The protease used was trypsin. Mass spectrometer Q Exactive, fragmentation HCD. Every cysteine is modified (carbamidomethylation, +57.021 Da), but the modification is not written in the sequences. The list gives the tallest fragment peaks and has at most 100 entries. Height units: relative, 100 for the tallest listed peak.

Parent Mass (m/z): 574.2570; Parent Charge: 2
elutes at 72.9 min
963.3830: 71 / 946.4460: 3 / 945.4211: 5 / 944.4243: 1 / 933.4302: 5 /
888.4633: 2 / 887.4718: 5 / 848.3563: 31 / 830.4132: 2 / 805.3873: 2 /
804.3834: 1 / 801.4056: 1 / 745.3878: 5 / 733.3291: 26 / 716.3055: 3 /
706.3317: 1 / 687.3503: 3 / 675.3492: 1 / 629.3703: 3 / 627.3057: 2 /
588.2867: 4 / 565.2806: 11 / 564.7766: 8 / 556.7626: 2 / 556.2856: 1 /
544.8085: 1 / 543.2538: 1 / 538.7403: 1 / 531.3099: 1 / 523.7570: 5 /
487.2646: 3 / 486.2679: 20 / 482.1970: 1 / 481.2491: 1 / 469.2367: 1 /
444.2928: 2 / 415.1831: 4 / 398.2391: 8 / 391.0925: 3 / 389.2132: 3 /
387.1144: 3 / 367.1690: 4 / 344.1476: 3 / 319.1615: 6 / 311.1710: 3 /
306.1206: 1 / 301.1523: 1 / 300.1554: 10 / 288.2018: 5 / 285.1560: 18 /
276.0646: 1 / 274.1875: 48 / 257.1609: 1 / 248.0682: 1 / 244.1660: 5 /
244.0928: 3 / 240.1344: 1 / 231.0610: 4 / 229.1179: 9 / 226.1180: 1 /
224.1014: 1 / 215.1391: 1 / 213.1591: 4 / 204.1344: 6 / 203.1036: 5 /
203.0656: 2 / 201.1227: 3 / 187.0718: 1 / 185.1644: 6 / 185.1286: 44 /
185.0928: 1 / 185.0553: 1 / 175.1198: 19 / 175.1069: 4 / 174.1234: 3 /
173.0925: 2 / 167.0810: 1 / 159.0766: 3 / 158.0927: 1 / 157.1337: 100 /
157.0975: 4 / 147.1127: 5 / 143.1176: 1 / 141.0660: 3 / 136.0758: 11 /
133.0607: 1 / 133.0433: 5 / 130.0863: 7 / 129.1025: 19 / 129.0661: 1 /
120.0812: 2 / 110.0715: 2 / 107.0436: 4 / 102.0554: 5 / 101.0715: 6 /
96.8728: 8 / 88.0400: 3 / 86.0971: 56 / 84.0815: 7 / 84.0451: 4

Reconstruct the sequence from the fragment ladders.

For precursor m/z 574.2570 and charge 2+: neutral mass 1146.499 Da.

y series, read from the C-terminus, beginning at water plus a proton (19.018):
y1 175.1198: +156.1020 = R
y2 274.1875: +99.0677 = V
y3 389.2132: +115.0257 = D
y4 486.2679: +97.0547 = P
y6 733.3291: +247.0612 = a gap, perhaps C(+57.02) + S
y7 848.3563: +115.0272 = D
y8 963.3830: +115.0267 = D
Mass difference, last y ion to MH+: 184.12 = a gap, perhaps A + L/I

Series: b; read from: N-terminus; start: a proton (1.007):
b2 185.1286: +184.1213 = a gap, perhaps A + L/I
b3 300.1554: +115.0268 = D
b4 415.1831: +115.0277 = D

Putting the steps together: [gap 184.1213]DD[gap 247.0612]PDVR. This is not a full sequence.

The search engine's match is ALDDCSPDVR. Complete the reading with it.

- AL: calculated 184.121, observed 184.1213
- C[Carbamidomethyl]S: calculated 247.063, observed 247.0612
Total: 1146.498 Da calculated, 1146.499 Da from the precursor.

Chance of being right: 99%
Peak assignments:
  157.1337 a2
  963.3830 y8
  86.0971 L/I immonium
  274.1875 y2
  185.1286 b2
  848.3563 y7
  733.3291 y6
  486.2679 y4
  175.1198 y1
  300.1554 b3
  229.1179 internal LD
  133.0433 C(cam) immonium
  157.0975 internal SP-28
  367.1690 y6(2+)
  415.1831 b4
  231.0610 internal DD
  391.0925 internal DDC
  88.0400 D immonium
  389.2132 y3
  344.1476 internal LDD
  201.1227 internal LD-28
  716.3055 y6-17
  203.0656 internal DD-28
  538.7403 y9(2+)
  257.1609 y2-17
  158.0927 y1-17
  482.1970 y8(2+)
  469.2367 y4-17
  276.0646 internal DC
  185.0928 internal SP
  167.0810 internal SP-18
  248.0682 internal CS